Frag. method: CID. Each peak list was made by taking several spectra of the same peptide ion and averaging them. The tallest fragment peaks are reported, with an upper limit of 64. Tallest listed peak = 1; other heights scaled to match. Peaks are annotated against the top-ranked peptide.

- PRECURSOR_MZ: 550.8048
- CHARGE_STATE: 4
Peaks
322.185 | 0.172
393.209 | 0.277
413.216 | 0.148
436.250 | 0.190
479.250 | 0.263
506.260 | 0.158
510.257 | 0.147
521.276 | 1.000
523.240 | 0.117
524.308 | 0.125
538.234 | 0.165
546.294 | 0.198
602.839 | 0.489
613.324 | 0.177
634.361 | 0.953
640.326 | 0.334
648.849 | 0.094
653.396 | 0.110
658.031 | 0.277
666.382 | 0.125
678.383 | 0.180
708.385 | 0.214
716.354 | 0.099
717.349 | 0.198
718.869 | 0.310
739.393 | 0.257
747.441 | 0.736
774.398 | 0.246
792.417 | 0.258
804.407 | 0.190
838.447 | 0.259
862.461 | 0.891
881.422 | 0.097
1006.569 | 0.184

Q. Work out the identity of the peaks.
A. y2 322.185; y4 521.276; y5 634.361; y6 747.441; y7 862.461; y10(2+) 602.839; y13(2+) 774.398; y14(2+) 838.447; y17(3+) 658.031; b6 653.396; y12-NH3(2+) 708.385; b4-H2O 436.250; b13-NH3(2+) 718.869; precursor-H2O(4+) 546.294; int. PAKDEV 640.326

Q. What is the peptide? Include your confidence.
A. EVKPAKDEVVDKDLLQAFR, probability 99%

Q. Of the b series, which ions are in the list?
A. b6.

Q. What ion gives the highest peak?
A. Identity of m/z 521.276: y4 - the last 4 residues (QAFR), charge 1+.